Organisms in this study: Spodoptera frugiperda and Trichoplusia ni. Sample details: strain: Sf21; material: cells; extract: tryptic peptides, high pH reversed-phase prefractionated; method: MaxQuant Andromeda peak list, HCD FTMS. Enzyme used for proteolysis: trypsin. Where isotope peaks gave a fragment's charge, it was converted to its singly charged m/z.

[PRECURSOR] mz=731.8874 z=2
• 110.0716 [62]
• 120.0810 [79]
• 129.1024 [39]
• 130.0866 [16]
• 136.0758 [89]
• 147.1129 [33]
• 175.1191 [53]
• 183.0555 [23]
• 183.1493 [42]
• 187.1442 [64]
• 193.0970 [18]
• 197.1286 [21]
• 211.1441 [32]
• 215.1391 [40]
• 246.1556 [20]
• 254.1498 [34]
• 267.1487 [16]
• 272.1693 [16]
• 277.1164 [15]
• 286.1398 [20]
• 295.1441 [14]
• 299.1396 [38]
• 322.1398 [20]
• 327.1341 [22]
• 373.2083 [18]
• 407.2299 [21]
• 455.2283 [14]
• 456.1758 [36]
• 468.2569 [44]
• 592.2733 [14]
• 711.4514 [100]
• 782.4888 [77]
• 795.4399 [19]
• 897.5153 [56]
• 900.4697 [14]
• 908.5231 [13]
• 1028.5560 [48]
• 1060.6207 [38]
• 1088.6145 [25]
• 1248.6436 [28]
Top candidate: LTGYMDAPAGVVLR
Certainty: 0.90
Modified residues: none; Molecular formula: C65H107N17O19S; Theoretical neutral mass: 1461.7650 Da; Precursor mass error: -3.2 ppm; Matched intensity: 45%; Cleavages seen: 6 of 13; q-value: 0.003; Protein: Cytochrome c1, heme protein, mitochondrial (LOC126910667, A0A2H1WKT8); Residues: 213-226; Observed mass: 1461.760 Da; Termini: one end was not made by the enzyme
Peak annotations: {"136.0758": "immonium Y", "175.1191": "y1", "187.1442": "a2", "197.1286": "b2-H2O", "215.1391": "b2", "254.1498": "b3-H2O", "322.1398": "int. TGY", "711.4514": "y7", "782.4888": "y8", "897.5153": "y9", "1028.5560": "y10", "1248.6436": "y12"}